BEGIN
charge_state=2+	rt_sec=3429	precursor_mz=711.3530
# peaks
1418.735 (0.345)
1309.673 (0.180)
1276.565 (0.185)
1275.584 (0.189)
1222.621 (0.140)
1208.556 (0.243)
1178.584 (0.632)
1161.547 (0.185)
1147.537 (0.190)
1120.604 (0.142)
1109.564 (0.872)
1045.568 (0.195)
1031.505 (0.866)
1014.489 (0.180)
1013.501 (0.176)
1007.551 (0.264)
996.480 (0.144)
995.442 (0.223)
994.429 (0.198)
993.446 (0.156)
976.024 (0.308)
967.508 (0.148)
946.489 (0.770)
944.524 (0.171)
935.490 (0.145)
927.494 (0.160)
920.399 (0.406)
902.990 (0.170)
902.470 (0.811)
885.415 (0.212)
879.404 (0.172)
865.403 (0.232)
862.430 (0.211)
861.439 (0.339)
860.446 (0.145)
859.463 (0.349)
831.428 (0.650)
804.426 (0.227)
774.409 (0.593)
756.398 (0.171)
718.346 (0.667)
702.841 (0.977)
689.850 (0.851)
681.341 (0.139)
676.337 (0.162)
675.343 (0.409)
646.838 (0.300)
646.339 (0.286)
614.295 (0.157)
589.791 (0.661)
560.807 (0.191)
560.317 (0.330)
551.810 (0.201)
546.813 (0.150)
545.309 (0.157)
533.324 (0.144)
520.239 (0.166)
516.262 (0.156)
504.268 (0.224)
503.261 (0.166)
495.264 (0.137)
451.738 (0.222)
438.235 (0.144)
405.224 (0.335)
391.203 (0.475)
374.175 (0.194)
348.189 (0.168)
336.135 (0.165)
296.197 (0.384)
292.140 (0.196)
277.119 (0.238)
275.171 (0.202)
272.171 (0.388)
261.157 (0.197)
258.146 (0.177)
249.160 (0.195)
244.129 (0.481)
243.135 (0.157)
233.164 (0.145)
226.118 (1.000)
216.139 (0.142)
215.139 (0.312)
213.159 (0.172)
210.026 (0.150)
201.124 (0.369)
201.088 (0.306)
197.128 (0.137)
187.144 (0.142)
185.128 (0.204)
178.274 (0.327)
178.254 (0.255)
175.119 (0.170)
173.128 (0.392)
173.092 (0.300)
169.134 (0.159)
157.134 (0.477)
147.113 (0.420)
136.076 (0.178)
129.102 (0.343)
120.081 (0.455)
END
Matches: {"[+43.0058]-SLFEQVDREQK": "90%"}
Elemental formula: C60H96N18O22
Error: -2.3 ppm
Bonds covered: 9 of 10
Protein match: Dehydrogenase/reductase SDR family member 1 (Dhrs1, Q99L04)
Taxon: Mus musculus
Measured neutral mass: 1420.691 Da
Fragment assignments:
120.081  immonium F
129.102  y1-H2O
147.113  y1
226.118  b2-H2O
244.129  b2
258.146  y2-NH3
275.171  y2
391.203  b3
451.738  y7²⁺
516.262  y8²⁺
520.239  b4
560.317  y4
589.791  y9²⁺
646.339  y10²⁺
646.838  y10²⁺+i
675.343  y5
702.841  p-NH3²⁺
756.398  y6-H2O
774.409  y6
902.470  y7
1013.501  y8-H2O
1014.489  y8-NH3
1031.505  y8
1147.537  b9
1161.547  y9-NH3
1178.584  y9
1275.584  b10

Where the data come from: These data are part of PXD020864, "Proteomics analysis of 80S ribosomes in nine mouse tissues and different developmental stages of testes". Sampled organism(s): Mus musculus. Conditions of this sample: material: liver; time: adult; extract: 80S ribosome (monosome) proteins. Proteins were digested with trypsin. Spectra from Orbitrap Fusion Lumos, fragmentation method HCD.